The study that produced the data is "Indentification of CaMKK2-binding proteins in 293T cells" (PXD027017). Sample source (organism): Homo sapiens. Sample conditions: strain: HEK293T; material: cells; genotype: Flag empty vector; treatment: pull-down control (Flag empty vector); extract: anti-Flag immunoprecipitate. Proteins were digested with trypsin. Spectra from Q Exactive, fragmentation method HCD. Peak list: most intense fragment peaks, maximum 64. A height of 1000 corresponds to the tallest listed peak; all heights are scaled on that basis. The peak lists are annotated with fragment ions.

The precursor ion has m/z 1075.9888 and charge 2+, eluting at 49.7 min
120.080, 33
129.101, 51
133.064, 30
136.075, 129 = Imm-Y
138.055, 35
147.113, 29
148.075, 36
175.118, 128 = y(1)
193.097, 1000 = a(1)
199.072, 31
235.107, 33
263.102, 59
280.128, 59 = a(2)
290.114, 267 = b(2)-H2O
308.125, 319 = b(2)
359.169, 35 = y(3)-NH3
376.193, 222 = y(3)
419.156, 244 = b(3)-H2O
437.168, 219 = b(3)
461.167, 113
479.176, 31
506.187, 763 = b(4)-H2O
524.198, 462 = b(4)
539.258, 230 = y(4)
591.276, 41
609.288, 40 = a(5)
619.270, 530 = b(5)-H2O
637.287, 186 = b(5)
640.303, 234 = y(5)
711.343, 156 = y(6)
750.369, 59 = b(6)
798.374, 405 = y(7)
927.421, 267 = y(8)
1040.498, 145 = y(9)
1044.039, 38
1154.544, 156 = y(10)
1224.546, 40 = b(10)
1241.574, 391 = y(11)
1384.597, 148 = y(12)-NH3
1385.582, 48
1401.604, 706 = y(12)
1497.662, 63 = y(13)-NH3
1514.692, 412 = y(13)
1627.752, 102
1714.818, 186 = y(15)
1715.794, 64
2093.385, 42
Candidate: (+57.02)-YSESLLC(+57.02)SNLESATYSNR
ID confidence: 75%
Precursor neutral mass: 2149.963 Da